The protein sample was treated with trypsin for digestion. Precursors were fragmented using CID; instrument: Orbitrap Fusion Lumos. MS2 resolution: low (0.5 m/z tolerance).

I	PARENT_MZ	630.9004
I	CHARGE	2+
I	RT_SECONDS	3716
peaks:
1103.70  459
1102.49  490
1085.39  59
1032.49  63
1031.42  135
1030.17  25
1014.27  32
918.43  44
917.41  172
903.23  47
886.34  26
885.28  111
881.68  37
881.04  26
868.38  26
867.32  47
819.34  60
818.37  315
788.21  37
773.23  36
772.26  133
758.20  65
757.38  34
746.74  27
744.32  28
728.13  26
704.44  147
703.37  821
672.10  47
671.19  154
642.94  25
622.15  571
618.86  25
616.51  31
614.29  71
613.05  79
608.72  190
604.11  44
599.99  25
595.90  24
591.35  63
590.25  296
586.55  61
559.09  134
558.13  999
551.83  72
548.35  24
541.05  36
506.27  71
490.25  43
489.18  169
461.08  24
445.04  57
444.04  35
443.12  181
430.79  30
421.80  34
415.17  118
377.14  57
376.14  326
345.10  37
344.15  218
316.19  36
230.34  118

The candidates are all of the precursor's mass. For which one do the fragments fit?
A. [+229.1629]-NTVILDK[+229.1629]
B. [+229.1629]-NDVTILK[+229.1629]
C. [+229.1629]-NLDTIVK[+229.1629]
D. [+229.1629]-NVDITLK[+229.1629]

D, which is [+229.1629]-NVDITLK[+229.1629].

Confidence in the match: 99%
Fragment matches:
316.19  a1
344.15  b1
376.14  y1
377.14  y1 isotope
415.17  a2
443.12  b2
444.04  b2 isotope
489.18  y2
490.25  y2 isotope
541.05  b3-17
558.13  b3
559.09  b3 isotope
590.25  y3
591.35  y3 isotope
622.15  precursor-18^2+
671.19  b4
672.10  b4 isotope
703.37  y4
704.44  y4 isotope
744.32  a5
772.26  b5
773.23  b5 isotope
818.37  y5
819.34  y5 isotope
867.32  b6-18
885.28  b6
886.34  b6 isotope
917.41  y6
918.43  y6 isotope